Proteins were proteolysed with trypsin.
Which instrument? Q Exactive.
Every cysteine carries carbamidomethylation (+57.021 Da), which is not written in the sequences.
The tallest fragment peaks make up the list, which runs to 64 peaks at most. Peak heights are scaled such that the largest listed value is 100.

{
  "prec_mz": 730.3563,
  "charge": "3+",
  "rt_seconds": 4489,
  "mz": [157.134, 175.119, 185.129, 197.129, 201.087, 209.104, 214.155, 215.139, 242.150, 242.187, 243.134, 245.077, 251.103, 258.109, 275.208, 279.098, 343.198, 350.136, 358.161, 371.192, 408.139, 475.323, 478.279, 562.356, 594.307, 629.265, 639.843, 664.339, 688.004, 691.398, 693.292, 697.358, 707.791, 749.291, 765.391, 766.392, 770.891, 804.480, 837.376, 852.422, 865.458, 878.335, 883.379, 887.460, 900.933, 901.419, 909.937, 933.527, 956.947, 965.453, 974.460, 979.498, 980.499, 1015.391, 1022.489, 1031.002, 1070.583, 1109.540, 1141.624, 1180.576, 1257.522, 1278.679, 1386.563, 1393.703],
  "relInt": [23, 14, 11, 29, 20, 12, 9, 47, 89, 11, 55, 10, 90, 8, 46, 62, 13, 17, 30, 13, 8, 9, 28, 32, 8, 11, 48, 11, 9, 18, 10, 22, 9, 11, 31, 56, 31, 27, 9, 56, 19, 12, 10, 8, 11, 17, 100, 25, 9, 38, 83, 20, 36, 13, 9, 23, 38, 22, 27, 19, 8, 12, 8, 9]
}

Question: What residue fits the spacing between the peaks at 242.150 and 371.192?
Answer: The spacing comes out at 129.042. That corresponds to glutamate (E), residue mass 129.043.

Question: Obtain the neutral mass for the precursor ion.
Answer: M = (m/z − 1.00728) × 3 = 2188.047 Da.

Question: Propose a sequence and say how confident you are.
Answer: GALEDYFDHAHELESSLKK 99%

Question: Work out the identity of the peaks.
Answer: {"275.208": "y2 +KK", "475.323": "y4 +SL", "562.356": "y5 +S", "691.398": "y6 +E", "804.480": "y7 +L", "933.527": "y8 +E", "1070.583": "y9 +H", "1141.624": "y10 +A", "1278.679": "y11 +H", "639.843": "y11^2+", "1393.703": "y12 +D", "697.358": "y12^2+", "770.891": "y13^2+ +F", "852.422": "y14^2+ +Y", "909.937": "y15^2+ +D", "974.460": "y16^2+ +E", "1031.002": "y17^2+ +L", "242.150": "b3 +GAL", "371.192": "b4 +E", "693.292": "b12^2+", "900.933": "y15-H2O^2+", "901.419": "y15-NH3^2+", "965.453": "y16-H2O^2+", "1022.489": "y17-NH3^2+", "214.155": "a3", "343.198": "a4", "157.134": "internal-AL-CO", "185.129": "internal-AL", "209.104": "internal-HA", "215.139": "internal-LE-CO", "242.187": "internal-LK", "243.134": "internal-LE", "245.077": "internal-ED", "358.161": "internal-LED", "408.139": "internal-EDY"}
Probable co-eluting peptide: DYAENVTADFGVR/2 at m/z 728.84, with y1 175.119, b2 279.098, b3 350.136, y4 478.279, y6 664.339, y7 765.391